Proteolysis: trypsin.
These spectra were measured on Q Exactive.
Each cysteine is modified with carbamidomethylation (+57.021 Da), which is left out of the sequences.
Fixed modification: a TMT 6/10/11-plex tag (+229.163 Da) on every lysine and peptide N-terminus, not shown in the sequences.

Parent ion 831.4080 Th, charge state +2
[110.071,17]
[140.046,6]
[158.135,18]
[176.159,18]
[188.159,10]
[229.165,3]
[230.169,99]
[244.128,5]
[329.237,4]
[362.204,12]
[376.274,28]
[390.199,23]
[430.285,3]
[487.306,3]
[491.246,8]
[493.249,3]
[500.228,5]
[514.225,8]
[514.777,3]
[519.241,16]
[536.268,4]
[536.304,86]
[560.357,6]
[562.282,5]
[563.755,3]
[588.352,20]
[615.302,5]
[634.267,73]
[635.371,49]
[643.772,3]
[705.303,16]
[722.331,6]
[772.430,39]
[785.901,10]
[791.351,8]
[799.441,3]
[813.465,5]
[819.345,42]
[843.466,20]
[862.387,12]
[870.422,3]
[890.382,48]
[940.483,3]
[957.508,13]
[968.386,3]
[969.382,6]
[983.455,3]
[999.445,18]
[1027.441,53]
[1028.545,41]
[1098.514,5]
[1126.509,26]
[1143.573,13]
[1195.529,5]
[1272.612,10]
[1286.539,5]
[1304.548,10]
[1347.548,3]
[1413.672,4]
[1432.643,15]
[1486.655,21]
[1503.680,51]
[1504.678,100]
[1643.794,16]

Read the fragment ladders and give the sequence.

The neutral mass calculated from the precursor m/z 831.4080 and charge 2+ is 1660.801 Da.

y ladder, read from the C-terminal end, beginning with water plus a proton (19.018):
y1 376.274: +357.256 = K(+229.16)
y2 536.304: +160.030 = C(+57.02)
y3 635.371: +99.067 = V
y4 772.430: +137.059 = H
y5 843.466: +71.036 = A
y6 957.508: +114.042 = N
y7 1028.545: +71.037 = A
y8 1143.573: +115.028 = D
y9 1272.612: +129.039 = E
Step from the final y ion to the whole peptide (MH+): 389.20 = C(+57.02) with the terminal +229.16

b series, reading in from the N-terminus, initial value a proton (1.007):
b1 390.199: +389.192 = C(+57.02) with the terminal +229.16
b2 519.241: +129.042 = E
b3 634.267: +115.026 = D
b4 705.303: +71.036 = A
b5 819.345: +114.042 = N
b6 890.382: +71.037 = A
b7 1027.441: +137.059 = H
b8 1126.509: +99.068 = V
b9 1286.539: +160.030 = C(+57.02)
Interval from the last b ion to the full peptide (MH+ less H2O): 357.26 = K(+229.16)

The peptide that matches is CEDANAHVCK, with a calculated mass of 1660.807 Da.

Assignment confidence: secure
Fragment matches:
230.17  intact tag
536.30  y(2)
634.27  b(3)
1027.44  b(7)
635.37  y(3)
890.38  b(6)
819.35  b(5)
1028.55  y(7)
772.43  y(4)
376.27  y(1)
1126.51  b(8)
390.20  b(1)
843.47  y(5)
999.45  a(7)
110.07  imm. H
519.24  b(2)
705.30  b(4)
957.51  y(6)
1143.57  y(8)
862.39  a(6)
362.20  a(1)
1272.61  y(9)
491.25  a(2)
514.23  b(7)^2+
791.35  a(5)
1286.54  b(9)
1098.51  a(8)
563.76  b(8)^2+
514.78  y(7)^2+
643.77  b(9)^2+
940.48  y(6)-17